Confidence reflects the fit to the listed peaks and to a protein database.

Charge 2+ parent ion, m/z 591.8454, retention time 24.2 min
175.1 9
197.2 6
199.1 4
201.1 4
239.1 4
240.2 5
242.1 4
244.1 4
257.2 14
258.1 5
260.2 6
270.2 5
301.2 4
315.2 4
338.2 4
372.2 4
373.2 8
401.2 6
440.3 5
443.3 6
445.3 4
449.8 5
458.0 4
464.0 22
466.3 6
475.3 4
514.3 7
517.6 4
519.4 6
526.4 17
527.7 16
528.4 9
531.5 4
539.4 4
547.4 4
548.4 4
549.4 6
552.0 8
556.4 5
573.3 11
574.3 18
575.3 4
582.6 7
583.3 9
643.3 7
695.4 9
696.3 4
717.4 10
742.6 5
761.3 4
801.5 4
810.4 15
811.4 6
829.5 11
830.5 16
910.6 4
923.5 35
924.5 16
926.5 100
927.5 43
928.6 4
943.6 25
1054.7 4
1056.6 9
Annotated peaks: y1 = 175.1, b2-18 = 239.1, b2-17 = 240.2, b2 = 257.2, y3 = 401.2, y8^2+ = 464.0, y4 = 514.3, y9^2+ = 527.7, y5 = 643.3, y6 = 742.6, y7 = 829.5, y8 = 926.5, y8 13C = 927.5, y9 = 1054.7
What it could be: {"KKPSVEIPER": 0.99}
Molecular formula: C52H91N15O16; Monoisotopic mass: 1181.6768 Da; Precursor error: -0.5 ppm; Cleavages seen: 8 of 9; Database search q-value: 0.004

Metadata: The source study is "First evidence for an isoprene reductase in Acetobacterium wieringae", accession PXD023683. The sample: organism: enrichment culture (Acetobacterium wieringae and Comamonas sp.); material: cells; medium: H2/bicarbonate minimal medium; treatment: no isoprene; time: 10 days. The peptides result from digestion with trypsin. Mass spectrometer: Orbitrap Fusion Lumos. Fragmentation method: HCD. Fragment tolerance: 0.5 m/z.